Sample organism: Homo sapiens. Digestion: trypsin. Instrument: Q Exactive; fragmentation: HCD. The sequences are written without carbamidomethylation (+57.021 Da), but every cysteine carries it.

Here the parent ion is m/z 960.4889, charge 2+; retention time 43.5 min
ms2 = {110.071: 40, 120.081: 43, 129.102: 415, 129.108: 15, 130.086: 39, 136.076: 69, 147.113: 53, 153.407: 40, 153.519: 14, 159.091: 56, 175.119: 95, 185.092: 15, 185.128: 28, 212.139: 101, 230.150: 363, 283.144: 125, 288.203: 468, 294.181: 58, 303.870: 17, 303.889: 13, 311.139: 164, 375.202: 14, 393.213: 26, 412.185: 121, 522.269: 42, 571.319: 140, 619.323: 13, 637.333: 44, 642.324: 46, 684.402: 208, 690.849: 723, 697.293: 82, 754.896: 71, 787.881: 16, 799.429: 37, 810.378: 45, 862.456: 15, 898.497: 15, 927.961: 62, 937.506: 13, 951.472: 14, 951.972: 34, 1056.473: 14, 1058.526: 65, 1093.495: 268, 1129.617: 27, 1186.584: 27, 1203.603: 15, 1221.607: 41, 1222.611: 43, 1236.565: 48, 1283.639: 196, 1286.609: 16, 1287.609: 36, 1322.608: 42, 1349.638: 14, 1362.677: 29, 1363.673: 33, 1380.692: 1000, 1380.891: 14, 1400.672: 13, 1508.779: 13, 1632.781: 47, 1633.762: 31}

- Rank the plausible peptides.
  FYTKPPQCVDIPADLR
Reliability: near certain

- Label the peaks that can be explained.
  imm. F (120.081), imm. Y (136.076), y1 (175.119), int TK-H2O (212.139), int TK (230.150), a2 (283.144), y2 (288.203), b2 (311.139), int YTK-H2O (375.202), int YTK (393.213), b3 (412.185), b4-H2O (522.269), y5 (571.319), b5-H2O (619.323), b5 (637.333), y11^2 (642.324), y6 (684.402), y12^2 (690.849), int PPQCVD (697.293), y13^2 (754.896), y7 (799.429), y8 (898.497), precursor-H2O^2 (951.472), precursor-NH3^2 (951.972), y9 (1058.526), y10 (1186.584), b10 (1236.565), y11 (1283.639), y12-H2O (1362.677), y12-NH3 (1363.673), y12 (1380.692), y13 (1508.779), b14 (1632.781)

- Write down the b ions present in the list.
  b2, b3, b5, b10 and b14.